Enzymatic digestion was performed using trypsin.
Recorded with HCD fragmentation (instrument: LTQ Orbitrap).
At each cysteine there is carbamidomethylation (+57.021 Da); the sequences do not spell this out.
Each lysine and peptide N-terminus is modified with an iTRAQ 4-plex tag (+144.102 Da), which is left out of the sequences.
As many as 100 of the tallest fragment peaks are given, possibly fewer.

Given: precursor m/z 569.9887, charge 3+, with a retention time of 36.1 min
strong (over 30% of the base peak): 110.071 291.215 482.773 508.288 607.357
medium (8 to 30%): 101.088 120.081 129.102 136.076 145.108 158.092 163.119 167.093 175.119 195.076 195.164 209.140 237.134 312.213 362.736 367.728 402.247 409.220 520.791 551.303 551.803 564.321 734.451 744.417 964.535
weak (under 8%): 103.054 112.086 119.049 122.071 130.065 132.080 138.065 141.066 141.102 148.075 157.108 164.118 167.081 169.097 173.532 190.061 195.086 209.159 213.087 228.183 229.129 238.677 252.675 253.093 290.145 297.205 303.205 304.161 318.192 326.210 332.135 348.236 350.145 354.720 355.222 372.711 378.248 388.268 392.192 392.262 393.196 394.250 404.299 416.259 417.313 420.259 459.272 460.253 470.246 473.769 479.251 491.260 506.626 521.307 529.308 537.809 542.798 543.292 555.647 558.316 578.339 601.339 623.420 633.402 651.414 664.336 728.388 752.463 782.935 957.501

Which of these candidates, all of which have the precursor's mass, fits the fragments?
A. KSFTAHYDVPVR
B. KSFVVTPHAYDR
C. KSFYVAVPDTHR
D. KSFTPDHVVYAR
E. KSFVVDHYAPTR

Final answer: D, KSFTPDHVVYAR.

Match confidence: 99%
Interpreted peaks:
110.071 H immonium
112.086 R-NH3 immonium
120.081 F immonium
136.076 Y immonium
145.108 cleaved tag
157.108 y1-H2O
158.092 y1-NH3
175.119 y1
209.140 int(HV-CO)
209.159 b1^2+
213.087 int(PD)
229.129 y2-NH3
237.134 int(HV)
252.675 b2^2+
253.093 int(DH)
326.210 b3^2+
350.145 int(PDH)
367.728 b4-H2O^2+
372.711 y6^2+
392.192 y3-NH3
409.220 y3
416.259 b5-H2O^2+
417.313 b1
470.246 y8-NH3^2+
473.769 b6-H2O^2+
482.773 b6^2+
491.260 y4-NH3
508.288 y4
551.303 b7^2+
564.321 parent-NH3^3+
607.357 y5
623.420 a3
633.402 b3-H2O
651.414 b3
734.451 b4-H2O
744.417 y6
752.463 b4
964.535 b6